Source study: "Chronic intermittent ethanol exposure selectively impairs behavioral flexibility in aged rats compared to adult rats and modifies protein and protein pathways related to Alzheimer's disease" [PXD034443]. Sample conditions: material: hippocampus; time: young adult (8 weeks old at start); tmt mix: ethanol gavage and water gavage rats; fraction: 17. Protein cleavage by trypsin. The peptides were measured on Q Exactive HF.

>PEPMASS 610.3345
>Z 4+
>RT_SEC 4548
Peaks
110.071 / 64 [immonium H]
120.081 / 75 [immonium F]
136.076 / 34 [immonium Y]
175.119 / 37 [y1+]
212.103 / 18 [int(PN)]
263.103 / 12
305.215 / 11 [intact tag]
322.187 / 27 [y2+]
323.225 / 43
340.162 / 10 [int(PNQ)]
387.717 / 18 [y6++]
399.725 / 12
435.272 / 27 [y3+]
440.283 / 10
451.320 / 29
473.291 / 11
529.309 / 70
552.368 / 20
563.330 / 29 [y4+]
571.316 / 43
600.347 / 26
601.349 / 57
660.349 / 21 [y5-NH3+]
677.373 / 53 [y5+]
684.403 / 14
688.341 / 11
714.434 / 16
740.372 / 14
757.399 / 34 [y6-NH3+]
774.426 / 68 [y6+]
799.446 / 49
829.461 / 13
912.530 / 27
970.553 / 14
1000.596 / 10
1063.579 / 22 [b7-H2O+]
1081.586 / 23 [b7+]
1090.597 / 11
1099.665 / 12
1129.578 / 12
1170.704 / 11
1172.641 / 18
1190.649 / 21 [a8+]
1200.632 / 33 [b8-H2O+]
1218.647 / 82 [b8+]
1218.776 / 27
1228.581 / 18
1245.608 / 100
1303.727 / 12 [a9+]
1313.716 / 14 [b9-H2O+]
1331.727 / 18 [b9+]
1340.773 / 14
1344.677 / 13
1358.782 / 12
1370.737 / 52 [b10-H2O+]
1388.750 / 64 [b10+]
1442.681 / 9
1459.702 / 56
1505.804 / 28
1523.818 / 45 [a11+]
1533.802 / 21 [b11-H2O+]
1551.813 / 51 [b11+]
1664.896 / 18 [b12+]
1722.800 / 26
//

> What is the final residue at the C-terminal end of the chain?
That is arginine (R).

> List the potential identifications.
1. (tmtpro)-EAQTSFLHLGYLPNQLFR, 0.99

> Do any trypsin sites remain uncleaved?
Missed cleavages: none.

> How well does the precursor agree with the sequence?
With a calculated m/z of 610.3342, the error comes to +0.4 ppm.

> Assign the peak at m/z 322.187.
The peak at m/z 322.187 comes from y2+, that is, the last 2 residues (FR), charge 1+.

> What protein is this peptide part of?
ATP-dependent RNA helicase DDX1 (Ddx1, Q641Y8), residues 721 to 738.